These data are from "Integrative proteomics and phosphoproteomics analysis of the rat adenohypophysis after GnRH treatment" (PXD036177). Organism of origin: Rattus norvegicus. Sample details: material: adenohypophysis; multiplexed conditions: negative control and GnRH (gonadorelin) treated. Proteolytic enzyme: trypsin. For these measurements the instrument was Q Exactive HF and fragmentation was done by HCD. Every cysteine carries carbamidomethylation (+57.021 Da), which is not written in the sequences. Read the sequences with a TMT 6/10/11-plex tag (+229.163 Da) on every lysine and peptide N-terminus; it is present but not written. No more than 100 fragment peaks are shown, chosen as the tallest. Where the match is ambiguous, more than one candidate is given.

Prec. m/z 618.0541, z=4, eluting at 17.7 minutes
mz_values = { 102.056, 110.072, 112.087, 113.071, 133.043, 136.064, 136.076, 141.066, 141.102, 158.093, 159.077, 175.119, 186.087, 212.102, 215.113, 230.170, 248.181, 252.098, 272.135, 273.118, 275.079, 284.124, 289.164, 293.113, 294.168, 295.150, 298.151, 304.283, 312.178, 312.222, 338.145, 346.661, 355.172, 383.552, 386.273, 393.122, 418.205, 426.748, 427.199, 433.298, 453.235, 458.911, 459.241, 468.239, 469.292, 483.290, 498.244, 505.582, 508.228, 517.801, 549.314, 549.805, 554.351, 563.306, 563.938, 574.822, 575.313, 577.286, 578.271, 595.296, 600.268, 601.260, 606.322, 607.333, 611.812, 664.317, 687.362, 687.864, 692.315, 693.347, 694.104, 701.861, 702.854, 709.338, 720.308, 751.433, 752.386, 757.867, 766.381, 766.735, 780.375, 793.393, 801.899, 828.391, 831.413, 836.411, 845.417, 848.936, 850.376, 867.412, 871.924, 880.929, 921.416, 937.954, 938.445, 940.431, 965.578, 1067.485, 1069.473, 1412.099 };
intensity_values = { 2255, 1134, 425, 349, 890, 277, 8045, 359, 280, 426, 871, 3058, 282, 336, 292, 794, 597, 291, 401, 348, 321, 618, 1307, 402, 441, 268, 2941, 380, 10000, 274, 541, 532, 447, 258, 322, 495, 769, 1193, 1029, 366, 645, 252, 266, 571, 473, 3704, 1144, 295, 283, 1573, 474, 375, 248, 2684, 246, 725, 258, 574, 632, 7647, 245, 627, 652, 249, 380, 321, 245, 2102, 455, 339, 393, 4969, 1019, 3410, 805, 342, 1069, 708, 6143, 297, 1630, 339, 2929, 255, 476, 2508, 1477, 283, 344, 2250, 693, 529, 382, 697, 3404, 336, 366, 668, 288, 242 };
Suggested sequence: RHEVTICNYEASANPADHR 99%
Modifications: only the fixed ones
Chemical formula: C100[13C]4H162N33[15N]O34S
Error: +2.2 ppm
Cleavages seen: 13 of 18
Precursor neutral mass: 2468.187 Da
Order taken from the database: H2-T5, N8-Y9, A16-D17
Ions assigned: 102.056 imm(E), 110.072 imm(H), 112.087 imm(R-NH3), 133.043 imm(C(cam)), 136.076 imm(Y), 141.066 internal AS-H2O, 158.093 y1-NH3, 159.077 internal AS, 175.119 y1, 186.087 internal AN, 212.102 internal NP, 230.170 tag ion, 273.118 internal SAN, 275.079 internal CN, 284.124 internal PAD, 293.113 internal YE, 294.168 y2-H2O, 295.150 y2-NH3, 298.151 y5²⁺, 312.178 y2, 346.661 y6-NH3²⁺, 355.172 y6²⁺, 386.273 b1, 426.748 b5²⁺, 468.239 b9³⁺, 483.290 b6²⁺, 498.244 y4, 563.306 b7²⁺, 577.286 y5-H2O, 578.271 y5-NH3, 595.296 y5, 611.812 b8-NH3²⁺, 692.315 y6-NH3, 693.347 b9-NH3²⁺, 701.861 b9²⁺, 709.338 y6, 757.867 b10-NH3²⁺, 766.381 b10²⁺, 780.375 y7, 793.393 b11-NH3²⁺, 801.899 b11²⁺, 836.411 b12-H2O²⁺, 845.417 b12²⁺, 850.376 y8-NH3, 867.412 y8, 871.924 b13-H2O²⁺, 880.929 b13²⁺, 921.416 y9-NH3, 937.954 b14²⁺, 938.445 y9, 965.578 b6, 1067.485 y10